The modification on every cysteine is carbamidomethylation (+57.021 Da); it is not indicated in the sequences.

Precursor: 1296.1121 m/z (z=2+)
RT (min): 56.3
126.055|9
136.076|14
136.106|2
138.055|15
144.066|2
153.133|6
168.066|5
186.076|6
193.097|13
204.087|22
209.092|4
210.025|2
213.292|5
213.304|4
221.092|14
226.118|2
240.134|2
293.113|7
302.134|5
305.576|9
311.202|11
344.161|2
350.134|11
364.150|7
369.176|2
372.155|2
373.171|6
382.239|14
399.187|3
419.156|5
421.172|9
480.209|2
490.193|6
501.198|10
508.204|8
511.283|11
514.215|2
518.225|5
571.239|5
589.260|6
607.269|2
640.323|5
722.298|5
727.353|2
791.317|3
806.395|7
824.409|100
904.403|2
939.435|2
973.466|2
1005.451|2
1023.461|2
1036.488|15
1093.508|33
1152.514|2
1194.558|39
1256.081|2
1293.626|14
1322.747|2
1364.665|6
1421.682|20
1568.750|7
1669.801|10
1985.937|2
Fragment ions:
m/z 153.133: y1+
m/z 311.202: y3+
m/z 382.239: y4+
m/z 511.283: y5+
m/z 640.323: y6+
m/z 727.353: y7+
m/z 824.409: y8+
m/z 939.435: y9+
m/z 1036.488: y10+
m/z 1093.508: y11+
m/z 1194.558: y12+
m/z 1293.626: y13+
m/z 1364.665: y14+
m/z 1421.682: y15+
m/z 1568.750: y16+
m/z 1669.801: y17+
m/z 221.092: b2+
m/z 350.134: b3+
m/z 421.172: b4+
m/z 508.204: b5+
m/z 607.269: b6+
m/z 722.298: b7+
m/z 1023.461: b10+
m/z 136.106: y1-NH3+
m/z 806.395: y8-H2O+
m/z 490.193: b5-H2O+
m/z 589.260: b6-H2O+
m/z 791.317: b8-H2O+
m/z 904.403: b9-H2O+
m/z 1005.451: b10-H2O+
m/z 1152.514: b11-H2O+
m/z 193.097: a2+
m/z 480.209: a5+
m/z 293.113: int. YE
m/z 302.134: int. SVD
m/z 364.150: int. YEA
m/z 373.171: int. ASVD
m/z 514.215: int. PSEEA
m/z 571.239: int. PSEEAG
m/z 136.076: imm(Y)
Ranked matches:
  GYEASVDSLTFGAVTGPDPSEEAGTK(+6) (0.99)
Chemical formula: C105[13C]6H169N27O44
Monoisotopic mass: 2590.2018 Da
Precursor mass error: +3.0 ppm
Intensity explained: 78%
Backbone bonds with an ion: 22 of 25
Protein's organism: Mus musculus

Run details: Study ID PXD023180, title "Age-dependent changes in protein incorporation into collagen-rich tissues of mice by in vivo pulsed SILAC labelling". The analysed material came from Mus musculus. Sample details: treatment: pulsed SILAC heavy lysine diet. Peptides were produced with trypsin as the protease. The technique used to fragment the peptides was HCD.